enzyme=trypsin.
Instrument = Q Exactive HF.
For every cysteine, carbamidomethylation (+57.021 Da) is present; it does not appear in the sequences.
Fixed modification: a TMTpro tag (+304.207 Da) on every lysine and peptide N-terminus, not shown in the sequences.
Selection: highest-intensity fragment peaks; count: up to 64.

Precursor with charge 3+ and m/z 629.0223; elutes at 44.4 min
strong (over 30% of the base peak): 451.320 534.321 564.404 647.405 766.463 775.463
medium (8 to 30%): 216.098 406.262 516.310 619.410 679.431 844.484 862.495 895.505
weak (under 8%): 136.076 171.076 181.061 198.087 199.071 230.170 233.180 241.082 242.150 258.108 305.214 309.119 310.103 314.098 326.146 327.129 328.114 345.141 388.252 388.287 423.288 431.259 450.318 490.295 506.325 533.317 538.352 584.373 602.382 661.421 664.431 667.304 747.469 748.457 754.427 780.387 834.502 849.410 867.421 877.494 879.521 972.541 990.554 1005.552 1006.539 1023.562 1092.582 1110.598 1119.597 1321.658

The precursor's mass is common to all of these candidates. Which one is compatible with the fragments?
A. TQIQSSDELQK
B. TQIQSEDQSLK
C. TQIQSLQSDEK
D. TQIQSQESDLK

Answer: D
Totals of matched b and y ions: 8 for A, 10 for B, 8 for C and 15 for D.

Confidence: very high, 99%
Peak assignments:
| m/z | ion |
|---|---|
| 534.321 | b(2)+ |
| 647.405 | b(3)+ |
| 451.320 | y(1)+ |
| 775.463 | b(4)+ |
| 766.463 | y(4)+ |
| 564.404 | y(2)+ |
| 679.431 | y(3)+ |
| 862.495 | b(5)+ |
| 895.505 | y(5)+ |
| 619.410 | a(3)+ |
| 406.262 | b(1)+ |
| 216.098 | int. QS |
| 516.310 | b(2)-H2O+ |
| 844.484 | b(5)-H2O+ |
| 305.214 | intact tag |
| 877.494 | y(5)-H2O+ |
| 345.141 | int. SQE |
| 506.325 | a(2)+ |
| 198.087 | int. QS-H2O |
| 1119.597 | b(7)+ |
| 1110.598 | y(7)+ |
| 258.108 | int. QE |
| 747.469 | a(4)+ |
| 990.554 | b(6)+ |
| 748.457 | y(4)-H2O+ |
| 242.150 | int. QI |
| 327.129 | int. SQE-H2O |
| 1005.552 | y(6)-H2O+ |
| 1006.539 | y(6)-NH3+ |
| 1321.658 | b(9)+ |
| 972.541 | b(6)-H2O+ |
| 1092.582 | y(7)-H2O+ |
| 1023.562 | y(6)+ |
| 834.502 | a(5)+ |
| 661.421 | y(3)-H2O+ |